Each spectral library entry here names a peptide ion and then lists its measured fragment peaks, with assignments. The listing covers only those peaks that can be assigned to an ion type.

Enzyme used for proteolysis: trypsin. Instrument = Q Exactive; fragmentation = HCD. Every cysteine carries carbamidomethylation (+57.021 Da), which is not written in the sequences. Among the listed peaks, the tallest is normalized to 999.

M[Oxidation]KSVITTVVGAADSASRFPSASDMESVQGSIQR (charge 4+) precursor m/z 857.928
285.156 110 int. VQG
303.178 156 y2+
344.690 61 y6++
380.208 100 b7-H2O++
389.213 58 b7++
416.262 108 y3+
429.742 188 b8-H2O++
438.747 107 b8++
458.189 81 int. PSASD
488.282 107 b9++
503.295 191 y4+
516.792 170 b10++
552.312 97 b11++
560.316 897 y5+
575.325 114 b5+
671.349 118 y6-NH3+
676.373 56 b6+
688.375 999 y6+
759.410 109 b7-H2O+
777.420 171 b7+
787.442 242 y7+
796.374 63 y15++
845.944 305 b17++
874.476 533 y8+
876.487 356 b8+
919.479 539 b18++
975.558 171 b9+
991.476 111 y18++
1003.516 286 y9+
1011.526 65 b20++
1026.995 120 y19++
1047.040 139 b21++
1070.510 164 y20++
1090.555 66 b22++
1119.520 88 y21-NH3++
1128.023 333 y21++
1134.559 132 y10+
1148.069 265 b23++
1163.541 221 y22++
1199.064 88 y23++
1213.584 75 b24++
1219.065 86 y24-NH3++
1227.576 392 y24++
1249.580 59 y11+
1277.111 118 y25++
1312.629 151 b26-H2O++
1321.619 57 b26++
1336.619 55 y12+
Match probability: 0.99